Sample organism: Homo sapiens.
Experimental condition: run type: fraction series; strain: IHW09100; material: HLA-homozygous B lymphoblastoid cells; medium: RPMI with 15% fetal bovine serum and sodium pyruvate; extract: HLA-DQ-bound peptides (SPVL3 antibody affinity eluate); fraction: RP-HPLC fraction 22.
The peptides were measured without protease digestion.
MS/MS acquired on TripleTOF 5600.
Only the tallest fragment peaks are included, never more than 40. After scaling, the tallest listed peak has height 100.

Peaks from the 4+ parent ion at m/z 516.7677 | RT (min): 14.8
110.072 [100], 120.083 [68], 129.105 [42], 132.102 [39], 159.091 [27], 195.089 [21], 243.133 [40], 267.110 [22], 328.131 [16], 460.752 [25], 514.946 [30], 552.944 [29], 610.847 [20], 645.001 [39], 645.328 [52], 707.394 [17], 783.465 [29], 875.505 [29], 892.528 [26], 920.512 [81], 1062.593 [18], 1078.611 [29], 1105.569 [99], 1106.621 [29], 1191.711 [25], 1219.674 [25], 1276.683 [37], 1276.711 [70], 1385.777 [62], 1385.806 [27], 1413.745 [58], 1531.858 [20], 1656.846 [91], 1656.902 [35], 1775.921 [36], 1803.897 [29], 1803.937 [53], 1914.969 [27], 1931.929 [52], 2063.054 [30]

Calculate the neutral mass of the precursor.
Neutral mass = 4 × (m/z − 1.00728) = 2063.042 Da.

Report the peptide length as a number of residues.
The peptide is 16 residues long.

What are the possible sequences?
RKRNVEHWIGHENFEL [99%]

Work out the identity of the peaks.
immonium H at 110.072; immonium F at 120.083; y1 at 132.102; immonium W at 159.091; int GH at 195.089; y2-H2O at 243.133; int EH at 267.110; b7^2 at 460.752; b12^3 at 514.946; b13^3 at 552.944; b15^3 at 645.001; b15^3 M+1 at 645.328; b11^2 at 707.394; b6 at 783.465; a7 at 892.528; b7 at 920.512; a8 at 1078.611; b8 at 1106.621; b9 at 1219.674; b10 at 1276.711; a11 at 1385.777; b11 at 1413.745; b13 at 1656.846; a14 at 1775.921; b14 at 1803.897; b15-H2O at 1914.969

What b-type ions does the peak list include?
b6, b7, b8, b9, b10, b11, b12, b13, b14 and b15.